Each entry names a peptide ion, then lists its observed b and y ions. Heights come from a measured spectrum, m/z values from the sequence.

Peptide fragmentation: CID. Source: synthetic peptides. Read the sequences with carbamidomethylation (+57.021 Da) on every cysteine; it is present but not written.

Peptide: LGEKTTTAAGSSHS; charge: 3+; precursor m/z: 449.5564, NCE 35
171.113/2 <b2>, 237.601/2 <y5^2+>, 265.153/1 <b5^2+>,
273.119/17 <y6^2+>, 300.155/5 <b3>, 308.638/13 <y7^2+>,
315.676/3 <b6^2+>, 330.141/6 <y3>, 359.162/5 <y8^2+>,
366.200/9 <b7^2+>, 401.719/40 <b8^2+>, 417.173/19 <y4>,
428.250/56 <b4>, 437.237/77 <b9^2+>, 465.748/11 <b10^2+>,
474.194/100 <y5>, 509.264/5 <b11^2+>, 524.257/4 <y11^2+>,
529.298/2 <b5>, 545.231/33 <y6>, 588.778/11 <y12^2+>,
616.269/7 <y7>, 617.289/16 <y13^2+>, 621.310/5 <b13^2+>,
630.346/3 <b6>, 731.393/10 <b7>, 802.430/22 <b8>

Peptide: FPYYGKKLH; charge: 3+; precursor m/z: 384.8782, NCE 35
156.077/1 <y1>, 245.128/3 <b2>, 378.689/5 <b6^2+>,
454.753/28 <y7^2+>, 503.279/100 <y8^2+>

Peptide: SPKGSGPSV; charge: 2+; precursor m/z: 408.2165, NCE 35
118.086/10 <y1>, 185.092/13 <b2>, 185.608/3 <b4^2+>,
205.118/7 <y2>, 229.124/4 <b5^2+>, 302.171/15 <y3>,
306.161/32 <b7^2+>, 313.187/14 <b3>, 316.174/4 <y7^2+>,
349.677/100 <b8^2+>, 359.193/82 <y4>, 364.701/30 <y8^2+>,
370.208/1 <b4>, 446.225/1 <y5>, 457.241/18 <b5>,
503.246/12 <y6>, 514.262/38 <b6>, 611.315/7 <b7>,
631.341/36 <y7>, 698.347/74 <b8>, 728.394/2 <y8>

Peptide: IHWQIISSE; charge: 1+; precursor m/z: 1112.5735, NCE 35
437.230/10 <b3>, 548.293/2 <y5>, 565.288/24 <b4>,
676.351/2 <y6>, 678.372/74 <b5>, 791.456/100 <b6>,
862.430/12 <y7>, 878.488/30 <b7>, 965.520/37 <b8>,
999.489/4 <y8>

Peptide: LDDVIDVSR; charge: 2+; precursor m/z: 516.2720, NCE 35
175.119/1 <y1>, 229.118/12 <b2>, 262.151/10 <y2>,
344.145/19 <b3>, 361.219/9 <y3>, 402.217/2 <y7^2+>,
443.214/42 <b4>, 459.730/2 <y8^2+>, 476.246/46 <y4>,
556.298/19 <b5>, 589.330/100 <y5>, 671.325/6 <b6>,
688.399/13 <y6>, 770.393/9 <b7>, 803.426/43 <y7>,
857.425/2 <b8>, 918.453/7 <y8>

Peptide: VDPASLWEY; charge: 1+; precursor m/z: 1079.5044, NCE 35
470.225/1 <b5>, 497.203/3 <y3>, 583.309/31 <b6>,
610.287/2 <y4>, 697.319/5 <y5>, 769.388/82 <b7>,
865.409/65 <y7>, 898.430/100 <b8>